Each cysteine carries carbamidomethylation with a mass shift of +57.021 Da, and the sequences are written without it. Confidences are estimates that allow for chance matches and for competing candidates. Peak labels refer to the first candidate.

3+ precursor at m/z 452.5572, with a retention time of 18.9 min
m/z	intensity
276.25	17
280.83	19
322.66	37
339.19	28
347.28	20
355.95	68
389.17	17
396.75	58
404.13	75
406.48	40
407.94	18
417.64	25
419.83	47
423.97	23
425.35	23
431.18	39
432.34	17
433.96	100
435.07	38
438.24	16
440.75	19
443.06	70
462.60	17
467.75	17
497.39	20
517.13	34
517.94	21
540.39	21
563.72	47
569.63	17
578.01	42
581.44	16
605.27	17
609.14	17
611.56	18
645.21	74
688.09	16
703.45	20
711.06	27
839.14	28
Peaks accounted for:
mz,ion
404.13,y3
517.13,y4
645.21,y5
396.75,y6++
578.01,y9++
711.06,b6
355.95,b6++
839.14,b7
419.83,b7++
605.27,b10++
467.75,b8-H2O++
ID: LSEYAM(+15.99)QLQEK
Probability correct: 99%
Modified residues: oxidation on M6 | Explained intensity: 38% | Bond coverage: 6 of 10 | Protein match: Small ribosomal subunit protein uS4 (rpsD, A0A2T5IR70) | Protein positions: 44-54 | Species: Trichococcus patagoniensis | Precursor neutral mass: 1354.650 Da

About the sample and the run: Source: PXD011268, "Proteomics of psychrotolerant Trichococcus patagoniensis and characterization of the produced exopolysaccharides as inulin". The sample derives from Trichococcus patagoniensis. Conditions of this sample: strain: DSM 18806T; material: cells; treatment: growth at 30 °C; extract: French press lysate, in-gel tryptic digest; fraction: gel slice c. Digestion: trypsin. Tandem mass spectra were obtained on LTQ Orbitrap by means of CID fragmentation. Fragment masses are of low resolution, good to about 0.5 m/z.